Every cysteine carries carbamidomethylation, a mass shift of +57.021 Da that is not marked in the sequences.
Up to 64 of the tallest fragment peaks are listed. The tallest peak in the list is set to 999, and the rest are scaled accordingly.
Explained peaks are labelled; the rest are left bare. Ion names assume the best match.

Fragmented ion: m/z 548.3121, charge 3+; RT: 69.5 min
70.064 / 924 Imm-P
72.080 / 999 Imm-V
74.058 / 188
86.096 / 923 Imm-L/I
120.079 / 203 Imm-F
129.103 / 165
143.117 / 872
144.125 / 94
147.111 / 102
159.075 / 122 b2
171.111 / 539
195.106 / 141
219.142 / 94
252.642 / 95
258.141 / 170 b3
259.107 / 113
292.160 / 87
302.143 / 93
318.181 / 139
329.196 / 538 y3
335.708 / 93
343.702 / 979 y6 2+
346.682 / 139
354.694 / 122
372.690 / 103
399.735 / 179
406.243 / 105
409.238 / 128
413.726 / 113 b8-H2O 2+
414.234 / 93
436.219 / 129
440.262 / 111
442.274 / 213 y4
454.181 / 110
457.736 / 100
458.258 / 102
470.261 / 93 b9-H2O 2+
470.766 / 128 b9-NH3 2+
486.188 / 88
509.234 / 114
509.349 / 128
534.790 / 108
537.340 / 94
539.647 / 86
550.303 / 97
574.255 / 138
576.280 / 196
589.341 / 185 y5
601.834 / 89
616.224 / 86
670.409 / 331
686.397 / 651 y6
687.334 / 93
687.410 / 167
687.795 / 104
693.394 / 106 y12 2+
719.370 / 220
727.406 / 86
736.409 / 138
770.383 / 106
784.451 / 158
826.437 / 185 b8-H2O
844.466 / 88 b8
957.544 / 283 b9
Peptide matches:
- TGVYKPPTLPFIPGR (90%)
Modified residues: none
Elemental formula: C79H123N19O19
Theoretical neutral mass: 1641.9243 Da
Precursor error: -6.0 ppm
Explained intensity: 50%
Cleavages seen: 7 of 14
From protein: Probable quinone oxidoreductase (L484_001759, W9RQX7)
Neutral mass: 1641.914 Da
Residues whose order the peaks leave open: T1-G2, Y4-T8, P13-R15

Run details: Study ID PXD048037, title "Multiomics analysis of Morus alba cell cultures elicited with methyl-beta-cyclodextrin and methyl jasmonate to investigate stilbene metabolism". This sample is of Morus alba origin. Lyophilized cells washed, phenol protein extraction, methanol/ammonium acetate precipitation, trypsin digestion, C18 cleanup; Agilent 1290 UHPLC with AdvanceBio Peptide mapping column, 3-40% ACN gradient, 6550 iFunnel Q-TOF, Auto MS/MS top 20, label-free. Conditions of this sample: material: suspension culture cells; extract: total protein, phenol extraction, tryptic digest; treatment: control (unelicited); time: 72 h. Digest: trypsin. How were the spectra acquired? On 6550 iFunnel Q-TOF LC/MS, using CID.